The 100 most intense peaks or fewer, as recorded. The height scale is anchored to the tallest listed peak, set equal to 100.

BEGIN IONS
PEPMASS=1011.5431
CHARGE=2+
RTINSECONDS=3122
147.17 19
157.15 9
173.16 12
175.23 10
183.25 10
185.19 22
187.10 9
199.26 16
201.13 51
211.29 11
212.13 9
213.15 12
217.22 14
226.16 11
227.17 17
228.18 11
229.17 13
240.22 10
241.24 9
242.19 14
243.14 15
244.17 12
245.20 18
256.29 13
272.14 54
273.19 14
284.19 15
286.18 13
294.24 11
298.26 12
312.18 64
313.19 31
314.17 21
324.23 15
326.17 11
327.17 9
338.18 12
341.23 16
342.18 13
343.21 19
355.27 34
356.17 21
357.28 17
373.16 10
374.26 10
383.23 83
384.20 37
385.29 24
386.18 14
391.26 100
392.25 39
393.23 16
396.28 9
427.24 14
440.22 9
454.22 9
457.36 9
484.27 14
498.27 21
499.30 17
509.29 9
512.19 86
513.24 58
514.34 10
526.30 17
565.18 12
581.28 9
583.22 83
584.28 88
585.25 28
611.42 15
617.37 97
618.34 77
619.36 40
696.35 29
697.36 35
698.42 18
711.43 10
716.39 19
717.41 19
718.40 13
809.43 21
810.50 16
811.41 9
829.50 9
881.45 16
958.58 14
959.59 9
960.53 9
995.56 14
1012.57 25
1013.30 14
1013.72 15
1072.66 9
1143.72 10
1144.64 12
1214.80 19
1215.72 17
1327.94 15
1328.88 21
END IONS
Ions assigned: 147.17 [y1 +K], 294.24 [y2 +F], 391.26 [y3 +P], 617.37 [y5 +PE], 716.39 [y6 +V], 829.50 [y7 +I], 958.58 [y8 +E], 312.18 [b3 +[Gln->pyro-Glu]-QEA], 383.23 [b4 +A], 512.19 [b5 +E], 583.22 [b6 +A], 696.35 [b7 +I], 809.43 [b8 +I], 565.18 [b6-18], 213.15 [a2], 284.19 [a3], 484.27 [a5], 959.59 [y8 iso1]
Leading candidate: [Gln->pyro-Glu]-QEAAEAIIAALEIVPEPFK - 0.99
Formula: C94H148N20O29 | Calculated monoisotopic mass: 2021.0721 Da | Share of listed intensity explained: 31% | Backbone bonds with an ion: 13 of 18 | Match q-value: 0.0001 | Species: Apis mellifera | Stretches of unproven order: Q1-A3, A9-L11, P15-E16

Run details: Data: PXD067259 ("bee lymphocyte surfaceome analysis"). Species of origin: Apis mellifera. The sample: material: hemocytes; extract: cell-surface tryptic shaving peptides. Digest: trypsin. Instrument = Orbitrap Exploris 240; fragmentation = HCD. Fragment m/z values are accurate only to about 0.5.